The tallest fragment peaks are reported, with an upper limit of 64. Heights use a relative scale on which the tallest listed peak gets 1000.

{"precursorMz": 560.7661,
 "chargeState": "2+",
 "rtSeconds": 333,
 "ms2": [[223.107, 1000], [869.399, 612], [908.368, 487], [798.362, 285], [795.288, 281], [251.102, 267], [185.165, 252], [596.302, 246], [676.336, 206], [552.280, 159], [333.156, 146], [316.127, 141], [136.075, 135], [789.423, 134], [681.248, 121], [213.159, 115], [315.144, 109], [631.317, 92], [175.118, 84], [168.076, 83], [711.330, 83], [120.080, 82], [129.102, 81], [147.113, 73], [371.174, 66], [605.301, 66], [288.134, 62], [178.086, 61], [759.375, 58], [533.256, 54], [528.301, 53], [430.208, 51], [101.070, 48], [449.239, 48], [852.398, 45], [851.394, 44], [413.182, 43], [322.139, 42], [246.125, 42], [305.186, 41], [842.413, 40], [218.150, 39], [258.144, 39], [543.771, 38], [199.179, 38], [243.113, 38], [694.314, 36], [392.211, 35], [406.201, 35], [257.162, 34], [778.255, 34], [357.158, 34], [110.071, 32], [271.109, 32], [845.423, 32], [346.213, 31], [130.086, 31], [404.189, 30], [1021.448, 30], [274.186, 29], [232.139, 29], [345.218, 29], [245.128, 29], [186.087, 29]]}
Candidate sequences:
1. VILNC[Carbamidomethyl]C[Carbamidomethyl]EGR | 0.99
Error: +1.0 ppm
Matched intensity: 21%
Backbone bonds with an ion: 6 of 8
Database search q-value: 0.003
Measured neutral mass: 1119.518 Da
Peak labels:
- y1, 175.118
- a2, 185.165
- b2, 213.159
- y2, 232.139
- y5, 681.248
- y6-NH3, 778.255
- y6, 795.288
- y7, 908.368
- y8, 1021.448

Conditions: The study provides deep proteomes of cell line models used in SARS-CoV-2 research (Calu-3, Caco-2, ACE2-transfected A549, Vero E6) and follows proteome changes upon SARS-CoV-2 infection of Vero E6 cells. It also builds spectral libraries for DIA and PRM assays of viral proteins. Experimental condition: material: cells. Digestion was done with trypsin. The spectra were recorded on Orbitrap Fusion Lumos.